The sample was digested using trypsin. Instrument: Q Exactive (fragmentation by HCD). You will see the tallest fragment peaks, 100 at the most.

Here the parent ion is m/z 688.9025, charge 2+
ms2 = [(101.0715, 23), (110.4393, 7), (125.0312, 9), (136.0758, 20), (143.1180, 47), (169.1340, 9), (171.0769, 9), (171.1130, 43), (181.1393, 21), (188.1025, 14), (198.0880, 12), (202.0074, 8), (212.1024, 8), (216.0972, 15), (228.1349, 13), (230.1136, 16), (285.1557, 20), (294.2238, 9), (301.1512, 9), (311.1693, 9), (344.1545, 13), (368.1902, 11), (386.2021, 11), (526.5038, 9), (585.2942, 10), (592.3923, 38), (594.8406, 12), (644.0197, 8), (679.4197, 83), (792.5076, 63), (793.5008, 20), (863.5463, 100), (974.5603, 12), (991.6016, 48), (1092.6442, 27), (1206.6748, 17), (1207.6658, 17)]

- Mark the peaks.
  181.1393 is y1 | 294.2238 is y2 | 592.3923 is y6 | 679.4197 is y7 | 792.5076 is y8 | 863.5463 is y9 | 991.6016 is y10 | 1092.6442 is y11 | 1206.6748 is y12 | 171.1130 is b2 | 285.1557 is b3 | 386.2021 is b4 | 585.2942 is b6 | 974.5603 is y10-NH3 | 594.8406 is y12-H2O++ | 368.1902 is b4-H2O | 143.1180 is a2 | 188.1025 is internal NT-CO | 198.0880 is internal NT-H2O | 212.1024 is internal TQ-H2O | 216.0972 is internal NT | 230.1136 is internal TQ | 301.1512 is internal TQA | 344.1545 is internal NTQ | 101.0715 is Imm-Q

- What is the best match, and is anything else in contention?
  AVNTQALSGAGILR[Label:13C(6)]
Posterior probability: 0.99

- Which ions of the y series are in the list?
  y1, y2, y6, y7, y8, y9, y10, y11 and y12.